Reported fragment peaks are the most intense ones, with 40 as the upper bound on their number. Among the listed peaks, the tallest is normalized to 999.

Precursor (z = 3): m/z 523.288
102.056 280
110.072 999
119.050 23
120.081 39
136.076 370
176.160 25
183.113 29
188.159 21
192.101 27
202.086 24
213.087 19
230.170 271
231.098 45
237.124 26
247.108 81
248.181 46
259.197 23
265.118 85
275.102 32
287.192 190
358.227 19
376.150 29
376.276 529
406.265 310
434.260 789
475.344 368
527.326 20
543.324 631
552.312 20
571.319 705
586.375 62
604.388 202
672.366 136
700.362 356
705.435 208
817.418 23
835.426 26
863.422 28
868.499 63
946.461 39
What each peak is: y1 376.276; y2 475.344; y3 604.388; y4 705.435; y5 868.499; b1 287.192; b2 434.260; b3 571.319; b4 700.362; b5 863.422; y3-H2O 586.375; b6-H2O 946.461; a1 259.197; a2 406.265; a3 543.324; a4 672.366; a5 835.426; internal TE-H2O 213.087; internal TE 231.098; internal YT-CO 237.124; internal YT-H2O 247.108; internal YT 265.118; E immonium 102.056; H immonium 110.072; F immonium 120.081; Y immonium 136.076; tag ion 230.170
Top candidate: (+229.16)-GFHEYTEVK(+229.16), probability 0.99
PTMs: a TMT 6/10/11-plex tag on the N-terminus and a TMT 6/10/11-plex tag on K9; Elemental formula: C67[13C]8H112N14[15N]2O20; Theoretical neutral mass: 1566.8448 Da; Matched intensity: 95%; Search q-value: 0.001; Precursor neutral mass: 1566.842 Da; Peptide ends: one end was not made by the enzyme; Order not fixed by the main ion series: none

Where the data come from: Sample origin: Homo sapiens. Lysate mix (HEK293, K-562, placenta, HepG2) incubated with kinobeads and inhibitor dose series (30 uM start, 5-fold dilution); TMT labelled, no offline fractionation, Orbitrap LC-MS/MS. Recorded for this sample: material: lysate mix of HEK293, K-562, HepG2 cells and placenta; method: kinobeads pull-down, TMT labelled. Protease: trypsin.